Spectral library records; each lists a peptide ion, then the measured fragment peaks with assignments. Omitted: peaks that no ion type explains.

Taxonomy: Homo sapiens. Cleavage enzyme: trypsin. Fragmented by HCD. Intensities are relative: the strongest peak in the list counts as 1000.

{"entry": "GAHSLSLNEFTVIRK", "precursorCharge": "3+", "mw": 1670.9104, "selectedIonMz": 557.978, "peak_list": {"909.44": [349, "b9"], "780.40": [212, "b8"], "763.49": [447, "y6"], "703.90": [119, "y12^2+"], "666.36": [123, "b7"], "648.35": [137, "b7-H2O"], "616.42": [1000, "y5"], "553.27": [215, "b6"], "552.31": [131, "p-NH3^3+"], "535.26": [153, "b6-H2O"], "515.37": [406, "y4"], "515.29": [153, "y13^3+"], "466.24": [93, "b5"], "455.22": [87, "b9^2+"], "448.23": [104, "b5-H2O"], "416.30": [268, "y3"], "382.25": [157, "y6^2+"], "353.16": [99, "b4"], "308.71": [88, "y5^2+"], "266.13": [126, "b3"], "248.12": [130, "b3-H2O"], "244.09": [104, "internal-NE"], "201.12": [123, "internal-SL"], "173.13": [133, "internal-SL-CO"], "130.09": [113, "y1-NH3"], "120.08": [618, "immonium F"], "110.07": [218, "immonium H"]}}
How sure: high, 99%

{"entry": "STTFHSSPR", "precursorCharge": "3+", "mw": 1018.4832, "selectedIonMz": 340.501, "peak_list": {"583.29": [124, "y5"], "446.23": [219, "y4"], "416.21": [57, "y7^2+"], "365.69": [64, "y6^2+"], "359.20": [43, "y3"], "292.15": [220, "y5^2+"], "285.14": [37, "internal-FH"], "283.14": [110, "y5-H2O^2+"], "272.17": [1000, "y2"], "255.14": [99, "y2-NH3"], "254.16": [39, "y2-H2O"], "175.12": [430, "y1"], "161.09": [68, "a2"], "158.09": [60, "y1-NH3"], "136.59": [44, "y2^2+"], "120.08": [86, "immonium F"], "112.09": [49, "immonium R-NH3"], "110.07": [208, "immonium H"]}}
How sure: high, 99%

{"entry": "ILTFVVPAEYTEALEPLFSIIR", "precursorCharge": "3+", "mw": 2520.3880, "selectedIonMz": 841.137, "peak_list": {"1388.77": [81, "y12"], "1158.68": [105, "y10"], "1087.65": [199, "y9"], "974.57": [321, "y8"], "845.52": [1000, "y7"], "655.42": [85, "b6-H2O"], "635.39": [141, "y5"], "574.36": [115, "b5"], "488.32": [125, "y4"], "461.27": [112, "internal-LTFV"], "461.20": [95, "internal-PAEY"], "447.26": [67, "internal-TFVV"], "423.27": [120, "y7^2+"], "348.19": [131, "internal-TFV"], "328.22": [64, "b3"], "310.21": [87, "b3-H2O"], "298.14": [156, "internal-PAE"], "249.12": [89, "internal-TF"], "227.18": [121, "b2"], "215.14": [57, "internal-LT"], "211.14": [78, "internal-PL"], "199.18": [200, "a2"], "183.15": [86, "internal-PL-CO"], "175.12": [126, "y1"], "136.08": [241, "immonium Y"], "120.08": [339, "immonium F"], "102.06": [97, "immonium E"]}}
How sure: high, 99%